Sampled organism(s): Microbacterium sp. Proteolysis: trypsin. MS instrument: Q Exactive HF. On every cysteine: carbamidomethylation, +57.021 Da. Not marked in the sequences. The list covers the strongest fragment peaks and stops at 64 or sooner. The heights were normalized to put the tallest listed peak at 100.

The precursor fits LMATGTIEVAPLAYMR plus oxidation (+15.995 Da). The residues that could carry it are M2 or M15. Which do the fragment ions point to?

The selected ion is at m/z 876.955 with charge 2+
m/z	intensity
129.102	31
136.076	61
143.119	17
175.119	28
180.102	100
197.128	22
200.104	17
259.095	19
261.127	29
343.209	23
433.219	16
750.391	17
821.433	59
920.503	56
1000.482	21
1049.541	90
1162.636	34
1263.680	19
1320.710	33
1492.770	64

Putting the modification on M2 matches y7 at 821.433, y9 at 1049.541 and y14 at 1492.770; putting it on M15 does not. The position is M2, as in LM[Oxidation]ATGTIEVAPLAYMR.

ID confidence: almost certain, 99%
Fragment assignments: 136.076 -> Imm-Y, 175.119 -> y1, 197.128 -> b2-CH4SO, 261.127 -> b2, 433.219 -> b4, 750.391 -> y6, 821.433 -> y7, 920.503 -> y8, 1049.541 -> y9, 1162.636 -> y10, 1263.680 -> y11, 1320.710 -> y12, 1492.770 -> y14